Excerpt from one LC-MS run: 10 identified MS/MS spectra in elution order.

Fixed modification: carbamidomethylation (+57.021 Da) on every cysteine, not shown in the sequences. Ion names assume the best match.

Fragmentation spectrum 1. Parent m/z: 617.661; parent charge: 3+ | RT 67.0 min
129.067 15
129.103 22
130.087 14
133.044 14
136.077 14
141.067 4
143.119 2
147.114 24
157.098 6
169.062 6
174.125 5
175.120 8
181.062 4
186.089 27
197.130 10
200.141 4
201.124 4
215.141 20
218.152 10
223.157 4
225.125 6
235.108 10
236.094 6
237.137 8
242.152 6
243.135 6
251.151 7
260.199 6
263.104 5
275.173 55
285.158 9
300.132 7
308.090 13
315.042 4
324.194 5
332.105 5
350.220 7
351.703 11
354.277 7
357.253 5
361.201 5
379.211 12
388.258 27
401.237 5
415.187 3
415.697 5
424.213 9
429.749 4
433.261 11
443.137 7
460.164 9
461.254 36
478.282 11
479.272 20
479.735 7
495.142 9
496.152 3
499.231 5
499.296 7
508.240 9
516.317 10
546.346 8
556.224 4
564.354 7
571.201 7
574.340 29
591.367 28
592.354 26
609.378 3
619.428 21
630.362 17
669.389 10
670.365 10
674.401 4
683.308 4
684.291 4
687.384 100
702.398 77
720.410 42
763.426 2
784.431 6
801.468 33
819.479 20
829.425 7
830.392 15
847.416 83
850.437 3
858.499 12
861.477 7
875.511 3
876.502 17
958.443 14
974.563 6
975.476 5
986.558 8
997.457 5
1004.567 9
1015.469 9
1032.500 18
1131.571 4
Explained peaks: 147.114 y1+ +K, 218.152 y2+ +A, 275.173 y3+ +G, 388.258 y4+ +I, 516.317 y5+ +Q, 630.362 y6+ +N, 687.384 y7+ +G, 847.416 y8+ +C, 424.213 y8++, 975.476 y9+ +Q, 1032.500 y10+ +G, 1131.571 y11+ +V, 243.135 b2+ +EI, 592.354 b5+ +VHI, 720.410 b6+ +Q, 819.479 b7+ +V, 876.502 b8+ +G, 1004.567 b9+ +Q, 129.103 y1-H2O+, 130.087 y1-NH3+, 200.141 y2-H2O+, 201.124 y2-NH3+, 499.296 y5-NH3+, 830.392 y8-NH3+, 415.697 y8-NH3++, 958.443 y9-NH3+, 1015.469 y10-NH3+, 508.240 y10-NH3++, 225.125 b2-H2O+, 324.194 b3-H2O+, 461.254 b4-H2O+, 574.340 b5-H2O+, 702.398 b6-H2O+, 351.703 b6-H2O++, 801.468 b7-H2O+, 401.237 b7-H2O++, 429.749 b8-H2O++, 986.558 b9-H2O+, 215.141 a2+, 564.354 a5+, 129.067 int(GA), 157.098 int(VG), 186.089 int(GQ), 223.157 int(HI-CO), 237.137 int(VH), 242.152 int(IQ), 251.151 int(HI), 285.158 int(QVG), 300.132 int(GNQ), 332.105 int(CGN), 350.220 int(IVH), 379.211 int(HIQ), 460.164 int(QCGN), 478.282 int(VHIQ), 133.044 imm. C(cam)
Ranked matches:
#1 EIVHIQVGQCGNQIGAK [firm, 99%]

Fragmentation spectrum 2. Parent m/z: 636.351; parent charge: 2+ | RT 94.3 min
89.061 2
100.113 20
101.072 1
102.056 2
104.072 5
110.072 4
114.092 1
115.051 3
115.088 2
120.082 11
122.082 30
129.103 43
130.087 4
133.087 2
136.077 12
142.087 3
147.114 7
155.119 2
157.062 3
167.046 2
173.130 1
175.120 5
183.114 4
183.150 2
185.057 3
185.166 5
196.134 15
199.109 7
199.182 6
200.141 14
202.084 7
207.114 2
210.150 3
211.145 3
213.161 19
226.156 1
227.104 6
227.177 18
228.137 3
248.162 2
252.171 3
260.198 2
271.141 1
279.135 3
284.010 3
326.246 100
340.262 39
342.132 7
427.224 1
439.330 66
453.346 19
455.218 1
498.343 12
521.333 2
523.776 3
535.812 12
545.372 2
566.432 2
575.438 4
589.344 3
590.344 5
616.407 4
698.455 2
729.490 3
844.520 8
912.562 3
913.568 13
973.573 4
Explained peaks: 147.114 y1+ +K, 260.198 y2+ +L, 545.372 y5+ +TAI, 616.407 y6+ +A, 729.490 y7+ +L, 844.520 y8+ +D, 535.812 y10++ +PE, 202.084 b2+ +SN, 129.103 y1-H2O+, 130.087 y1-NH3+, 185.057 b2-NH3+, 271.141 a3+, 102.056 imm. E
Ranked matches:
#1 SNPEDLATAILK [good, 90%]

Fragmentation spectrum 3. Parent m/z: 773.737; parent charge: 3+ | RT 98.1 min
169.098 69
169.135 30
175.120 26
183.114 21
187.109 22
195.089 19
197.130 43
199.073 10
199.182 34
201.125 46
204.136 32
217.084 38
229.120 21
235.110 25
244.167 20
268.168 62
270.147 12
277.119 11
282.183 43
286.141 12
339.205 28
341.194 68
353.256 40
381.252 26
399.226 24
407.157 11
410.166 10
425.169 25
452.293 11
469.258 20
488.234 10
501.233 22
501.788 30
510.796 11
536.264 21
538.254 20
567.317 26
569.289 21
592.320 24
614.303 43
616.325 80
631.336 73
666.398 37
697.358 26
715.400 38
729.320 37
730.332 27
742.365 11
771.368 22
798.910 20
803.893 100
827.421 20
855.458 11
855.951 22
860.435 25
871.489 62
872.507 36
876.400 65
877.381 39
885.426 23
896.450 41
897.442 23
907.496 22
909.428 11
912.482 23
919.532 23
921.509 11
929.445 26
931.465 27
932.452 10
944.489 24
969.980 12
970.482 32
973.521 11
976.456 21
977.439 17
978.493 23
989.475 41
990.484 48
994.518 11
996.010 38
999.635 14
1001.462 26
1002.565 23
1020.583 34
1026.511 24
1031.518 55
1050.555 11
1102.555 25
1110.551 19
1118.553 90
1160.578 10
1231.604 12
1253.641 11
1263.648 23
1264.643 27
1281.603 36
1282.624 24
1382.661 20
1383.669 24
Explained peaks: 204.136 y2+ +GK, 341.194 y3+ +H, 469.258 y4+ +Q, 616.325 y5+ +F, 715.400 y6+ +V, 871.489 y8+ +VG, 1031.518 y9+ +C, 1118.553 y10+ +S, 1281.603 y11+ +Y, 1382.661 y12+ +T, 742.365 y13++ +T, 827.421 y15++ +LG, 969.980 y18++ +GID, 1026.511 y19++ +I, 1110.551 y21++ +PA, 197.130 b2+ +VP, 268.168 b3+ +A, 381.252 b4+ +I, 666.398 b7+ +GID, 187.109 y2-NH3+, 876.400 y16-NH3++, 932.452 y17-H2O++, 919.532 b10-H2O+, 1020.583 b11-H2O+, 169.135 a2+, 353.256 a4+, 282.183 int(PAI), 286.141 int(GID), 339.205 int(PAIG), 399.226 int(IGID), 452.293 int(PAIGI), 567.317 int(PAIGID), 1383.669 y12+ isotope
Ranked matches:
#1 VPAIGIDLGTTYSCVGVFQHGK [firm, 98%]

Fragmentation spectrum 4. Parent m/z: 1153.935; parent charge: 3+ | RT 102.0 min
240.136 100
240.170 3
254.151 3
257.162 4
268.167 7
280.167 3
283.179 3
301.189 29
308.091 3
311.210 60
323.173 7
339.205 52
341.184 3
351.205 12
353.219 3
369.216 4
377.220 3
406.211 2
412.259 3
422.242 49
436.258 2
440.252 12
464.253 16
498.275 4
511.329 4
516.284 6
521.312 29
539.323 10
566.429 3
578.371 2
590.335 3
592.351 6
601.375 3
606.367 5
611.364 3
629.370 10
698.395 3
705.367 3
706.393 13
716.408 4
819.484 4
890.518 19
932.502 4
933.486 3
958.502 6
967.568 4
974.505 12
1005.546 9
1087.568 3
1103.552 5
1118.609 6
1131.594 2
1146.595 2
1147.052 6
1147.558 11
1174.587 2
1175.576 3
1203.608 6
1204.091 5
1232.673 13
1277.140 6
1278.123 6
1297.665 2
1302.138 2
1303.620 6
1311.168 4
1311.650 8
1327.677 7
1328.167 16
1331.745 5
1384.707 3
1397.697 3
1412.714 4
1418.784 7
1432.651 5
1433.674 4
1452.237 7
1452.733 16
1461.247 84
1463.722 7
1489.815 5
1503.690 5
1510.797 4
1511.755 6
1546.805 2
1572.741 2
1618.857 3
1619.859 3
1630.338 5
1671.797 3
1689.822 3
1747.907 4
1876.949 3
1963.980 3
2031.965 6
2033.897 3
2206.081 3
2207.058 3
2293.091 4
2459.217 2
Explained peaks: 301.189 y3+ +PGK, 464.253 y4+ +Y, 592.351 y5+ +K, 706.393 y6+ +N, 819.484 y7+ +I, 890.518 y8+ +A, 1005.546 y9+ +D, 1232.673 y11+ +NL, 1331.745 y12+ +V, 1418.784 y13+ +S, 1489.815 y14+ +A, 1618.857 y15+ +E, 1747.907 y16+ +E, 1876.949 y17+ +E, 1963.980 y18+ +S, 2206.081 y21+ +GGQ, 1103.552 y21++, 2293.091 y22+ +S, 1147.052 y22++, 1203.608 y23++ +L, 1277.140 y24++ +F, 1327.677 y25++ +T, 1412.714 y27++ +GI, 1461.247 y28++ +P, 1630.338 y32++, 369.216 b4+, 440.252 b5+ +A, 539.323 b6+ +V, 283.179 y3-H2O+, 1452.237 y28-H2O++, 1452.733 y28-NH3++, 280.167 b3-H2O+, 351.205 b4-H2O+, 422.242 b5-H2O+, 521.312 b6-H2O+, 412.259 a5+, 511.329 a6+, 240.136 int(PAA), 254.151 int(VPG), 268.167 int(VPA), 339.205 int(VPAA), 406.211 int(NKY), 436.258 int(PAAVP), 516.284 int(PGITF), 629.370 int(PGITFL), 1147.558 y22++ isotope, 1619.859 y15+ isotope
Ranked matches:
#1 TVPAAVPGITFLSGGQSEEEASVNLDAINKYPGK [firm, 99%]

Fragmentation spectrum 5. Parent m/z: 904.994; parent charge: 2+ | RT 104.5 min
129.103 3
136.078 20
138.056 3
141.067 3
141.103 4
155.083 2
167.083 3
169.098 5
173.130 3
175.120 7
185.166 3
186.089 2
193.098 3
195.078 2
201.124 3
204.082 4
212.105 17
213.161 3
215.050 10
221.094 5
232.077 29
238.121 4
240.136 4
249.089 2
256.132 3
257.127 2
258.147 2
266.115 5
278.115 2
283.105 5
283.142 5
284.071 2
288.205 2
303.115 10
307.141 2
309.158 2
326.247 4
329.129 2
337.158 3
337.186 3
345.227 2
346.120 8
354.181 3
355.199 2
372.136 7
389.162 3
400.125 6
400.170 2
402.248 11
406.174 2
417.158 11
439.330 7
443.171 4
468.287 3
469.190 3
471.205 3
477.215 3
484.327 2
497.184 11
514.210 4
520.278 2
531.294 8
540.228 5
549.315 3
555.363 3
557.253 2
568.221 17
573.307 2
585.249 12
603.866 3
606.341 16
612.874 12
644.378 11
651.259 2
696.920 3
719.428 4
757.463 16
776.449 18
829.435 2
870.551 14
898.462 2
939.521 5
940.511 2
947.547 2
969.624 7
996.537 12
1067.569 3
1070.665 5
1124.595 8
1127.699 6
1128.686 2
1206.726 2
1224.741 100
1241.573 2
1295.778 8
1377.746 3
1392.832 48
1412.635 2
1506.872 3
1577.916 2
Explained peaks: 175.120 y1+ +R, 288.205 y2+ +L, 402.248 y3+ +N, 531.294 y4+ +E, 644.378 y5+ +L, 757.463 y6+ +L, 870.551 y7+ +I, 969.624 y8+ +V, 1070.665 y9+ +T, 1224.741 y11+ +PG, 612.874 y11++, 1295.778 y12+ +A, 1392.832 y13+ +P, 696.920 y13++, 1506.872 y14+ +N, 1577.916 y15+ +A, 232.077 b2+ +AC, 303.115 b3+ +A, 417.158 b4+ +N, 514.210 b5+ +P, 585.249 b6+ +A, 1206.726 y11-H2O+, 603.866 y11-H2O++, 497.184 b5-NH3+, 568.221 b6-NH3+, 204.082 a2+, 389.162 a4+, 557.253 a6+, 141.103 int(PA-CO), 155.083 int(PG), 169.098 int(PA), 173.130 int(TV-CO), 185.166 int(VI-CO), 186.089 int(AN), 201.124 int(TV), 212.105 int(NP), 213.161 int(VI), 238.121 int(PGT-H2O), 240.136 int(GTV-H2O), 256.132 int(PGT), 258.147 int(GTV), 283.142 int(ANP), 326.247 int(VIL), 346.120 int(CAN), 354.181 int(ANPA), 355.199 int(PGTV), 439.330 int(VILL), 443.171 int(CANP), 468.287 int(PGTVI)
Ranked matches:
#1 ACANPAPGTVILLENLR [firm, 99%]

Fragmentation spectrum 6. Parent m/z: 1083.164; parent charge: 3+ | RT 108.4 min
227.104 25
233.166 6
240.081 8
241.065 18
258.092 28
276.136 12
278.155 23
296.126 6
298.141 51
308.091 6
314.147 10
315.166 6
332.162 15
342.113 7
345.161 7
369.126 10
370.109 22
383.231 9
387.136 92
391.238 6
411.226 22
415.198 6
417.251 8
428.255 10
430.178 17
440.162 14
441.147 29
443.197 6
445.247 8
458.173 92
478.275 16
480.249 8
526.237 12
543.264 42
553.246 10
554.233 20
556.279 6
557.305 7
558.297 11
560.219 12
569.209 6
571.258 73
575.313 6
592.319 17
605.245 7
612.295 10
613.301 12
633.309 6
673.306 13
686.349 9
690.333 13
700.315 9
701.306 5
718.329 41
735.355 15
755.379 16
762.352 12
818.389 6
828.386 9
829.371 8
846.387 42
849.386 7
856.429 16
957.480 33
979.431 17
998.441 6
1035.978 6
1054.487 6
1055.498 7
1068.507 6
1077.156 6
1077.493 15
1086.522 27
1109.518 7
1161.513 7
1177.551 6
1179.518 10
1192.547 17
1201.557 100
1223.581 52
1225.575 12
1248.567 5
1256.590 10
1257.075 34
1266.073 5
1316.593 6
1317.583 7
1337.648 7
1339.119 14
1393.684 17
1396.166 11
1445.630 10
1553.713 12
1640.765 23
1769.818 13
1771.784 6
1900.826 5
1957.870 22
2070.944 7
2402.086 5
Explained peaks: 278.155 y2+ +MK, 391.238 y3+ +I, 478.275 y4+ +S, 592.319 y5+ +N, 755.379 y6+ +Y, 856.429 y7+ +T, 957.480 y8+ +T, 1086.522 y9+ +E, 1223.581 y10+ +H, 612.295 y10++, 1393.684 y12+ +GI, 1553.713 y13+ +C, 1640.765 y14+ +S, 1769.818 y15+ +E, 1900.826 y16+ +M, 1957.870 y17+ +G, 979.431 y17++, 2070.944 y18+ +L, 1035.978 y18++, 1109.518 y19++ +F, 2402.086 y21+ +PS, 1201.557 y21++, 1339.119 y23++ +FQ, 258.092 b2+ +CP, 387.136 b3+ +E, 458.173 b4+ +A, 571.258 b5+ +L, 718.329 b6+ +F, 846.387 b7+ +Q, 1177.551 b10+ +PSF, 1068.507 y9-H2O+, 1192.547 y21-H2O++, 1256.590 y22-H2O++, 1257.075 y22-NH3++, 240.081 b2-H2O+, 369.126 b3-H2O+, 440.162 b4-H2O+, 553.246 b5-H2O+, 700.315 b6-H2O+, 828.386 b7-H2O+, 829.371 b7-NH3+, 430.178 a4+, 543.264 a5+, 690.333 a6+, 818.389 a7+, 1077.156 prec-H2O+++, 1077.493 prec-NH3+++, 227.104 int(PE), 276.136 int(FQ), 298.141 int(PEA), 315.166 int(NSI), 332.162 int(PSF), 411.226 int(PEAL), 445.247 int(PSFL), 558.297 int(PEALF), 633.309 int(PSFLGM)
Ranked matches:
#1 CPEALFQPSFLGMESCGIHETTYNSIMK [firm, 98%]

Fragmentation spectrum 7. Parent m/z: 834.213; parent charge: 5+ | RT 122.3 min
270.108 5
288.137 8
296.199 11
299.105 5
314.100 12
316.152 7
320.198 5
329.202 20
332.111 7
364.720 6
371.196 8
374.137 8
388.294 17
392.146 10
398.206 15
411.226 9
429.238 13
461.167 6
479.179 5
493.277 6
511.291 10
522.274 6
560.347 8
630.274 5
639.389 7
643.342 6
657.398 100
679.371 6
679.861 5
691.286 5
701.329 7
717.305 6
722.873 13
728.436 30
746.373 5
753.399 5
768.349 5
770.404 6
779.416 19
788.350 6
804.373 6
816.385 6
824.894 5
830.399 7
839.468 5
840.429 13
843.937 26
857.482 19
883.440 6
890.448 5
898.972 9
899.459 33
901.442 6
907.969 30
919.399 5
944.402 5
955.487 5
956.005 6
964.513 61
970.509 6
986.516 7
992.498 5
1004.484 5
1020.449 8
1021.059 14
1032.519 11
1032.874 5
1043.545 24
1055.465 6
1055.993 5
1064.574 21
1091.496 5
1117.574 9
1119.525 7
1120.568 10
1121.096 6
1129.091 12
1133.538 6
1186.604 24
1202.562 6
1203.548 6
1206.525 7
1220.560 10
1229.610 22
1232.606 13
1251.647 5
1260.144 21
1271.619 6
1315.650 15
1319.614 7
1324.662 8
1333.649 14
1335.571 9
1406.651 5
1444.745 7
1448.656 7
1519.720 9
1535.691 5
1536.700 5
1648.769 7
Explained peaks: 388.294 y3+ +KLK, 560.347 y5+ +GD, 657.398 y6+ +P, 329.202 y6++, 728.436 y7+ +A, 364.720 y7++, 857.482 y8+ +E, 986.516 y9+ +E, 1043.545 y10+ +G, 522.274 y10++, 1229.610 y12+ +GE, 1444.745 y14+ +SK, 722.873 y14++, 779.416 y15++ +L, 843.937 y16++ +E, 907.969 y17++ +Q, 964.513 y18++ +L, 643.342 y18+++, 1021.059 y19++ +I, 1064.574 y20++ +S, 1129.091 y21++ +E, 1186.604 y22++ +D, 1260.144 y23++ +F, 840.429 y23+++, 1324.662 y24++ +E, 883.440 y24+++, 429.238 b4+, 899.459 b8+, 970.509 b9+ +A, 1117.574 b10+ +F, 1232.606 b11+ +D, 1333.649 b12+ +T, 1519.720 b13+ +W, 1648.769 b14+ +E, 824.894 b14++, 1020.449 b17++ +FDE, 639.389 y6-H2O+, 320.198 y6-H2O++, 839.468 y8-H2O+, 770.404 y15-H2O++, 898.972 y17-H2O++, 956.005 y18-NH3++, 1120.568 y21-NH3++, 296.199 b3-H2O+, 411.226 b4-H2O+, 1315.650 b12-H2O+, 270.108 int(PGD), 288.137 int(TW), 314.100 int(DES-H2O), 316.152 int(SLD), 332.111 int(DES), 371.196 int(LQE), 374.137 int(EFD-H2O), 392.146 int(EFD), 398.206 int(PGDK), 479.179 int(FDES), 511.291 int(PGDKL)
Ranked matches:
#1 LSLDLYGHAFDTWEFDESILQELSKGEGEEAPGDKLK [firm, 99%]

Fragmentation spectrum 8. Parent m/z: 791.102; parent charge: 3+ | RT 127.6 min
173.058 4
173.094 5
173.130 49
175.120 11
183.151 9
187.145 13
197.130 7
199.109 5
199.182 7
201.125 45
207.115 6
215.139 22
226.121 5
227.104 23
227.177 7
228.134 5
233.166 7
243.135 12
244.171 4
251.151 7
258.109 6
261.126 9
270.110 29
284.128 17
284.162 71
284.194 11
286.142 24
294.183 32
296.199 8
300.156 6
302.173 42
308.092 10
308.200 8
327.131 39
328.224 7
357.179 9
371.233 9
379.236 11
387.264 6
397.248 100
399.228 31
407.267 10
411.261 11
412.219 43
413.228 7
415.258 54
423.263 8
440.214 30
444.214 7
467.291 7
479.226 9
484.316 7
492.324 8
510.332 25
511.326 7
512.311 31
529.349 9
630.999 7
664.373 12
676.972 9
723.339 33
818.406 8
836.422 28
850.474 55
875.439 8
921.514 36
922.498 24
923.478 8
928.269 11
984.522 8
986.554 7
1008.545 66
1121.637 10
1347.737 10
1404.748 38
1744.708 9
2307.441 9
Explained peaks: 294.183 y2+ +FK, 407.267 y3+ +I, 664.373 y5+ +QE, 850.474 y7+ +SV, 921.514 y8+ +A, 1008.545 y9+ +S, 1347.737 y12+ +PEI, 1404.748 y13+ +G, 201.125 b2+ +TV, 302.173 b3+ +T, 415.258 b4+ +L, 1121.637 b12+, 284.162 b3-H2O+, 397.248 b4-H2O+, 510.332 b5-H2O+, 173.130 a2+, 387.264 a4+, 173.058 int(GD), 187.145 int(TL-CO), 197.130 int(TL-H2O), 199.109 int(PE-CO), 199.182 int(LI-CO), 215.139 int(TL), 227.104 int(PE), 227.177 int(LI), 243.135 int(EI), 258.109 int(QE), 270.110 int(PGD), 284.128 int(GPE), 286.142 int(DGI), 327.131 int(PGDG), 328.224 int(TLI), 357.179 int(VQE), 440.214 int(PGDGI), 444.214 int(SVQE)
Ranked matches:
#1 TVTLIPGDGIGPEISASVQEIFK [firm, 99%]

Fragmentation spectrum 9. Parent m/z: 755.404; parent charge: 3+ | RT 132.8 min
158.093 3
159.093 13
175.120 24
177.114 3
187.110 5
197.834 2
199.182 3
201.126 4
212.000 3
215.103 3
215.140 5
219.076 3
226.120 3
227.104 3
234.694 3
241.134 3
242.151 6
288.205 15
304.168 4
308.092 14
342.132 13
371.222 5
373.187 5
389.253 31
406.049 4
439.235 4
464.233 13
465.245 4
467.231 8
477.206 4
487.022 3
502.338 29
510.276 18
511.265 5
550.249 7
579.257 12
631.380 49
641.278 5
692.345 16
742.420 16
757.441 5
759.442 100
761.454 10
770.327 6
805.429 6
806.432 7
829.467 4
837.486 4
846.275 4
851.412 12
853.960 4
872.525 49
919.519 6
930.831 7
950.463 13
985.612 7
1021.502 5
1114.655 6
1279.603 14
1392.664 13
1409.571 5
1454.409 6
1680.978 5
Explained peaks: 175.120 y1+ +R, 288.205 y2+ +L, 389.253 y3+ +T, 502.338 y4+ +I, 631.380 y5+ +E, 759.442 y6+ +Q, 872.525 y7+ +I, 985.612 y8+ +L, 1114.655 y9+ +E, 510.276 b4+, 304.168 b5++ +P, 950.463 b8+ +EDV, 1021.502 b9+ +A, 1279.603 b11+ +EE, 1392.664 b12+ +L, 158.093 y1-NH3+, 742.420 y6-NH3+, 371.222 y6-H2O++, 187.110 int(DV-CO), 215.103 int(DV), 215.140 int(IT), 227.104 int(PE), 242.151 int(IQ), 342.132 int(PED), 439.235 int(KFY), 641.278 int(PEDVAE)
Ranked matches:
#1 AKFYPEDVAEELIQEITLR [firm, 99%]

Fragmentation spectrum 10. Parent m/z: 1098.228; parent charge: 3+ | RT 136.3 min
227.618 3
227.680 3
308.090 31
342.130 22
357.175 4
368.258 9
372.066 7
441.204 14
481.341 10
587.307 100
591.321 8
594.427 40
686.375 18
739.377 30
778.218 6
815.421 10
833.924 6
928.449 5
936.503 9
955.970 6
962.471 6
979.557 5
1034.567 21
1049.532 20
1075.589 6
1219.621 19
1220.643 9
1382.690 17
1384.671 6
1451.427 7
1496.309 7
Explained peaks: 587.307 y5+, 686.375 y6+ +V, 815.421 y7+ +E, 962.471 y8+ +F, 1049.532 y9+ +S, 1219.621 y11+ +GI, 1382.690 y12+ +Y, 739.377 b7+, 1034.567 b10+ +PVV, 591.321 b11++ +F, 833.924 b15++, 342.130 int(PDE)
Ranked matches:
#1 AAIRDPDPVVFLENELMYGISFEVPDEVK [good, 90%]

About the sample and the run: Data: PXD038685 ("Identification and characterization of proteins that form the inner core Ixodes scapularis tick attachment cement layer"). The study covers Ixodes scapularis and Oryctolagus cuniculus. Recorded for this sample: extract: urea protein extract, trypsin digest. Digest: trypsin. The measurements were made on Q Exactive HF.